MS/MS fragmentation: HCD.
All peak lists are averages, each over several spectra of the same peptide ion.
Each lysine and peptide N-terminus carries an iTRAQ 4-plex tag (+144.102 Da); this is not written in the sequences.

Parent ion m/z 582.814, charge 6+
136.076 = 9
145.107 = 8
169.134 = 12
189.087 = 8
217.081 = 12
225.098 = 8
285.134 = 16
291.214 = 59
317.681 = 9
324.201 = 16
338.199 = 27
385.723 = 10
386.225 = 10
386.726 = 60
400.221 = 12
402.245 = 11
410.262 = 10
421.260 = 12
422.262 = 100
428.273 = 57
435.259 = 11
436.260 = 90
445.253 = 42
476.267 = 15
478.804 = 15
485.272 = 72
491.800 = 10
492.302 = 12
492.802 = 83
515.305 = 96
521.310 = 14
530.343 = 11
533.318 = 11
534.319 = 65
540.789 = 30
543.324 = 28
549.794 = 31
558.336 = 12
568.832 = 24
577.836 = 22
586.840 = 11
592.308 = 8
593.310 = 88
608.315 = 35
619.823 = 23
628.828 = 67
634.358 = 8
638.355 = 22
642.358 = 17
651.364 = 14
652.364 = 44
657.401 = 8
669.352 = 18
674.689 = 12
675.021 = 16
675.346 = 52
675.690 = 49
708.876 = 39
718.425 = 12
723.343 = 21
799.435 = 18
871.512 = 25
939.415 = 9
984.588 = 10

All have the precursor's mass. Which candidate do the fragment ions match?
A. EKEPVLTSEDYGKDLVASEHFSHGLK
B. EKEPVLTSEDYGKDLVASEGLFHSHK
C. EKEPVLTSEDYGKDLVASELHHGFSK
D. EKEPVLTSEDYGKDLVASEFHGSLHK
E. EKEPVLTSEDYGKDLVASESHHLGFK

B - EKEPVLTSEDYGKDLVASEGLFHSHK.

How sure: 0.99
Assigned peaks: 291.214 is y1, 428.273 is y2, 515.305 is y3, 652.364 is y4, 799.435 is y5, 400.221 is y5++, 485.272 is y7++, 549.794 is y8++, 593.310 is y9++, 628.828 is y10++, 638.355 is y15+++, 338.199 is b3++, 386.726 is b4++, 871.512 is b5, 436.260 is b5++, 984.588 is b6, 492.802 is b6++, 543.324 is b7++, 586.840 is b8++, 651.364 is b9++, 708.876 is b10++, 410.262 is y2-H2O, 634.358 is y4-H2O, 317.681 is y4-H2O++, 476.267 is y7-H2O++, 540.789 is y8-H2O++, 619.823 is y10-H2O++, 669.352 is y11-H2O++, 534.319 is b7-H2O++, 577.836 is b8-H2O++, 642.358 is b9-H2O++, 189.087 is internal TS, 217.081 is internal SE, 225.098 is internal HS, 285.134 is internal FH, 402.245 is internal KE, 445.253 is internal GKD, 558.336 is internal GKDL, 608.315 is internal DYGK, 136.076 is imm Y, 145.107 is intact tag